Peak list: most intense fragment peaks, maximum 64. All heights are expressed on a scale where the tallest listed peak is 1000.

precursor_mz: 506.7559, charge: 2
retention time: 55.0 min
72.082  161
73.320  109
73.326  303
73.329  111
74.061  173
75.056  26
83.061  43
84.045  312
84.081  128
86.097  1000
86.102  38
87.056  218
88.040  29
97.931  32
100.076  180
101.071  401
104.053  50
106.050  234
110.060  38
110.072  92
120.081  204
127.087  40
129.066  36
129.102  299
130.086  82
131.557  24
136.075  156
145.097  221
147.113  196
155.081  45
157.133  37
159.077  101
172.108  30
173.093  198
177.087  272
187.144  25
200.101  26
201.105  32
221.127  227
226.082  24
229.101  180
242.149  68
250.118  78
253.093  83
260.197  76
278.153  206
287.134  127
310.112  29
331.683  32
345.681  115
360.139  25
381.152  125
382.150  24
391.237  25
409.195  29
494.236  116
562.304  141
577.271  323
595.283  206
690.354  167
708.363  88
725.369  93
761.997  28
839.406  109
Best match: DHGAITIQAS, 99%
Modified residues: none | Precursor error: -1.3 ppm | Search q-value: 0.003 | Protein match: Profilin (NEMVEDRAFT_v1g246711, A7SQ65) | Protein positions: 97-106 | Neutral mass: 1011.497 Da
Marked peaks: y1 +S 106.050, y2 +A 177.087, b2 +DH 253.093, b3 +G 310.112, b4 +A 381.152, b5 +I 494.236, b6 +T 595.283, b7 +I 708.363, y2-H2O 159.077, y3-H2O 287.134, b6-H2O 577.271, b7-H2O 690.354, b7-H2O^2 345.681, a1 88.040, int. GAI 242.149, imm(T) 74.061, imm(Q-NH3) 84.045, imm(L/I) 86.097, imm(Q) 101.071, imm(H) 110.072

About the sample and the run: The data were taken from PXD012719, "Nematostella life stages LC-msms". Species of origin: Nematostella vectensis. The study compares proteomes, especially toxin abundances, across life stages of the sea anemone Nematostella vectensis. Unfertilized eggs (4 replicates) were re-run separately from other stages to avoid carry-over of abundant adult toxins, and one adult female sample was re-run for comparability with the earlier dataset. The enzyme used for digestion was trypsin. Precursors were fragmented using HCD; instrument: Q Exactive.